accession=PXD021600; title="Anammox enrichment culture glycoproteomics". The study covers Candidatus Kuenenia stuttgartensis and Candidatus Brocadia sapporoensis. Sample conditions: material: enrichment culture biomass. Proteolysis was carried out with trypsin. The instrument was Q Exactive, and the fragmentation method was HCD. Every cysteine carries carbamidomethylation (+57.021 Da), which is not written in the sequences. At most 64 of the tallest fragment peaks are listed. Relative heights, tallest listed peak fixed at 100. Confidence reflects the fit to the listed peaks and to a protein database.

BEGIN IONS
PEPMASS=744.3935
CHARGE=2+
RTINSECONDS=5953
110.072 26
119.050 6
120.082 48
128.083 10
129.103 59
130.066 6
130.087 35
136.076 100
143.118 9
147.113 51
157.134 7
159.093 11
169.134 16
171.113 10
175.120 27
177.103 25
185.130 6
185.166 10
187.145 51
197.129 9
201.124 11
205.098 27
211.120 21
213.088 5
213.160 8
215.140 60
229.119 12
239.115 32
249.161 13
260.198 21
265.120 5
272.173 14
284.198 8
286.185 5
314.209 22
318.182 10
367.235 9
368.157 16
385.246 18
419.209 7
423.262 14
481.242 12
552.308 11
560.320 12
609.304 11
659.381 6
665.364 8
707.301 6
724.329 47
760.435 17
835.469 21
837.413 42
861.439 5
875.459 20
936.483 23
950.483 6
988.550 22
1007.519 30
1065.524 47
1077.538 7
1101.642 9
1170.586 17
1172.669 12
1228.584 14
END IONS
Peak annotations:
129.103: y1-H2O+
130.087: y1-NH3+
136.076: Y immonium
147.113: y1+
239.115: b2-H2O+
260.198: y2+
368.157: b3-H2O+
423.262: y3+
481.242: b4-H2O+
552.308: y4+
609.304: b5-H2O+
707.301: b6-NH3+
724.329: b6+
837.413: b7+
936.483: b8+
1065.524: b9+
1228.584: b10+
Match: QQELQD[-18.0106]LVEYLK
Confidence in the match: more likely than not
Alternative assignments: QQE[-18.0106]LQDLVEYLK, less likely
Neutral mass: 1486.772 Da